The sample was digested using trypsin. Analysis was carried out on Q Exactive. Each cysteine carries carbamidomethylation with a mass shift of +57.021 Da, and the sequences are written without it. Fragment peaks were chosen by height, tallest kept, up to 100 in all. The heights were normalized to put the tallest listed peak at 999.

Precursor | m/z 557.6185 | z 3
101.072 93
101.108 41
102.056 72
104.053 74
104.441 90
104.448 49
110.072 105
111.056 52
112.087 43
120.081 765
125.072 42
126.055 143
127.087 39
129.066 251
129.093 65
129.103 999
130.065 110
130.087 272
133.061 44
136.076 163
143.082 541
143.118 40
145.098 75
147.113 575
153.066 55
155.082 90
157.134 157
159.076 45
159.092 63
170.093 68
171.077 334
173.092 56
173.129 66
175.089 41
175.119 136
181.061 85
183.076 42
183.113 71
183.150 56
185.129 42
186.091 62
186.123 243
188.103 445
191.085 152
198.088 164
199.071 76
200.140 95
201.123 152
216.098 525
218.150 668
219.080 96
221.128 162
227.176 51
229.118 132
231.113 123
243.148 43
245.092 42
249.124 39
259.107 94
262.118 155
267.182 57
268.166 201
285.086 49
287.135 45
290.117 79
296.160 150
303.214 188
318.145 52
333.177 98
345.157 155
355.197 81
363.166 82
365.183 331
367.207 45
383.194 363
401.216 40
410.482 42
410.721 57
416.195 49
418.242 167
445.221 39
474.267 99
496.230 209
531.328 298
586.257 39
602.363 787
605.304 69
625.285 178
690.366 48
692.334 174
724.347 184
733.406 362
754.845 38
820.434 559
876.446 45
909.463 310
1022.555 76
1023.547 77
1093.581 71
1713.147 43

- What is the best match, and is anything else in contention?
  NTFNTAIGKVEYDAK
Match probability: 99%
Close rivals: n/a

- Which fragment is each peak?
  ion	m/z
y1-H2O	129.103
immonium F	120.081
y2	218.150
y1	147.113
b2	216.098
a2	188.103
y8	909.463
y1-NH3	130.087
y6	724.347
y5	625.285
b2-H2O	198.088
immonium Y	136.076
b3-H2O	345.157
y2-NH3	201.123
y3	333.177
y2-H2O	200.140
b3	363.166
y9	1022.555
b2-NH3	199.071
immonium E	102.056
y10	1093.581
int(NTA)	287.135
immonium K	101.108

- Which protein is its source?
  Leucine-specific-binding protein LivK (L490_2724, A0ABR4RJF3), residues 335 to 349.

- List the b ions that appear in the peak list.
  b2 and b3.

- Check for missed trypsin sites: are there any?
  1, on the C-terminal side of K9.

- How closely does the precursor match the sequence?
  Calculated m/z 557.6177 implies an error of +1.5 ppm.